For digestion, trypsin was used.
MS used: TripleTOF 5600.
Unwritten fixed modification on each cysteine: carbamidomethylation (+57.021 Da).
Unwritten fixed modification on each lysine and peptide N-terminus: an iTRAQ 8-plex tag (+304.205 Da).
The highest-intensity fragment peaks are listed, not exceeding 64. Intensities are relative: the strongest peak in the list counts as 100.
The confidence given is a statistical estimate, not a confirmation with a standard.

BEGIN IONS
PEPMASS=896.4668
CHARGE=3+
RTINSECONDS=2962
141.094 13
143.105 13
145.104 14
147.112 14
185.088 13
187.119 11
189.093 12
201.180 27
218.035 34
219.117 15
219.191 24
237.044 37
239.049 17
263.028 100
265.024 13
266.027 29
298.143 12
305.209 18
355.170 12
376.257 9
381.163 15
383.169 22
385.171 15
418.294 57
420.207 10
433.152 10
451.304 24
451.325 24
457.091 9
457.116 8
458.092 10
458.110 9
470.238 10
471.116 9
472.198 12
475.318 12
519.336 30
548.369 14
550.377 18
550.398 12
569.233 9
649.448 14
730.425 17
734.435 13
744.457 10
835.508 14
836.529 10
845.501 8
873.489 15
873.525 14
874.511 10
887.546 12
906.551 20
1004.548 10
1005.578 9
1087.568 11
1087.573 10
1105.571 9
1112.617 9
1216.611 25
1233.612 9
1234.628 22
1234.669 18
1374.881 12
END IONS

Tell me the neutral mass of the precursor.
By the relation M = (m/z − 1.00728) × 3, M is 2686.379 Da.

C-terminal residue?
Lysine (K).

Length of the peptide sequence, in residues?
19 residues long.

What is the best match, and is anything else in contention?
1. LTPQEMTELESFAAADVVK (confidence 99%)

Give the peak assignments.
418.294 b1
519.336 b2
1216.611 b8-H2O
451.325 y1
1234.628 b8
906.551 y6
550.377 y2
305.209 whole tag
873.489 b5
649.448 y3
835.508 y5
1004.548 b6
1087.573 b7-H2O
744.457 b4
1105.571 b7
845.501 a5